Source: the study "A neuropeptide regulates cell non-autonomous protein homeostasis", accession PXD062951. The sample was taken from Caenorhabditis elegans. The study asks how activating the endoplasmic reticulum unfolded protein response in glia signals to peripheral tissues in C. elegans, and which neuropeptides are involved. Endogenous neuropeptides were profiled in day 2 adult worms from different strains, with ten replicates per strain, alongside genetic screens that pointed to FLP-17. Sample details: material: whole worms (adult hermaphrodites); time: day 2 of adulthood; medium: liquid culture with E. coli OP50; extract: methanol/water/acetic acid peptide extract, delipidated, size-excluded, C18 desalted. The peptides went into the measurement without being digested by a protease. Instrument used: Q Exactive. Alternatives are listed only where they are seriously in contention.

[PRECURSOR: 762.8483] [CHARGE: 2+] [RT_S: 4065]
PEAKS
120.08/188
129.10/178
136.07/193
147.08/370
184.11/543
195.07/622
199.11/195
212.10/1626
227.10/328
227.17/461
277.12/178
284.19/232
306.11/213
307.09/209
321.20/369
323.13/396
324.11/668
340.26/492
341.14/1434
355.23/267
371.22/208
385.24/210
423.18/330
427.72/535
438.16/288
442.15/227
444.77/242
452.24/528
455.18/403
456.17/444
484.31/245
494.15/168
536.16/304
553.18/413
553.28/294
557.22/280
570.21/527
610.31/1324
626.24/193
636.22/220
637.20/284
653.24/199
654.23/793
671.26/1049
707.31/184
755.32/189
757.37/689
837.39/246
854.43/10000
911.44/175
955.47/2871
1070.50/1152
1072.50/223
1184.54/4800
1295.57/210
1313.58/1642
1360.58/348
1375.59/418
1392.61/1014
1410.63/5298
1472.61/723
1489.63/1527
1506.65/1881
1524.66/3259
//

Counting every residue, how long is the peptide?
13 residues long.

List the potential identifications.
NPENDTPFGTMRF-(amid)
ID confidence: almost certain, 99%

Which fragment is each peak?
120.08 (F immonium); 184.11 (a2); 195.07 (b2-NH3); 199.11 (TP internal); 212.10 (b2); 227.10 (PE internal); 321.20 (y2); 323.13 (b3-H2O); 324.11 (b3-NH3); 341.14 (b3); 427.72 (y7^2+); 438.16 (b4-NH3); 452.24 (y3); 455.18 (b4); 456.17 (PEND internal); 553.18 (b5-NH3); 553.28 (y4); 557.22 (PENDT internal); 570.21 (b5); 610.31 (y5); 653.24 (b6-H2O); 654.23 (b6-NH3); 671.26 (b6); 757.37 (y6); 837.39 (y7-NH3); 854.43 (y7); 955.47 (y8); 1070.50 (y9); 1184.54 (y10); 1295.57 (y11-H2O); 1313.58 (y11); 1360.58 (b12); 1410.63 (y12)

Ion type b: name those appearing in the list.
b2, b3, b4, b5, b6 and b12.

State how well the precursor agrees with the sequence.
By calculation the m/z is 762.8486, which means an error of -0.4 ppm.

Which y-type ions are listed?
y2, y3, y4, y5, y6, y7, y8, y9, y10, y11 and y12.